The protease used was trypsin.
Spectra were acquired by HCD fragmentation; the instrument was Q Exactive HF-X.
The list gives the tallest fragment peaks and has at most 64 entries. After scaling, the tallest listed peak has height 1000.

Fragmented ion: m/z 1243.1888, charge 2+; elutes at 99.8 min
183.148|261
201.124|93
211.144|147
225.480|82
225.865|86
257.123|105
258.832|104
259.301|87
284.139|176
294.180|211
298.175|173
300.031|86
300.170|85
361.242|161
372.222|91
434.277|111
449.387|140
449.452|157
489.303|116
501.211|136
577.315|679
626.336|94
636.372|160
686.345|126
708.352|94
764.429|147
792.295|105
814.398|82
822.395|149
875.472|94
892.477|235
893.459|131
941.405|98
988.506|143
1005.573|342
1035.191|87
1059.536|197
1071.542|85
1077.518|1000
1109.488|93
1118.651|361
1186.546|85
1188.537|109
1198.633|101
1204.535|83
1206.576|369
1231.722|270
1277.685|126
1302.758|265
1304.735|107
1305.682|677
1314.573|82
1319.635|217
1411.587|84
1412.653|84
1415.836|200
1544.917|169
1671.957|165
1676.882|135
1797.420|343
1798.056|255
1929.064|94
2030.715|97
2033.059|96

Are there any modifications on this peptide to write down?
No reportable modification.

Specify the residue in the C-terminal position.
Lysine, K.

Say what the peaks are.
361.24 is y3; 489.30 is y4; 636.37 is y5; 764.43 is y6; 892.48 is y7; 1005.57 is y8; 1118.65 is y9; 1231.72 is y10; 1302.76 is y11; 1415.84 is y12; 1671.96 is y14; 686.35 is b7; 814.40 is b8; 875.47 is y7-NH3

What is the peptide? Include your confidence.
AALSSQQQQQLALLLQQFQTLK 99%

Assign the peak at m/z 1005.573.
That peak, m/z 1005.573, is y8: the last 8 residues (LQQFQTLK), charge 1+.

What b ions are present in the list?
b7 and b8.

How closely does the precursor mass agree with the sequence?
The calculated m/z equals 1243.1923; accordingly, the error equals -2.8 ppm.

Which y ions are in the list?
y3, y4, y5, y6, y7, y8, y9, y10, y11, y12 and y14.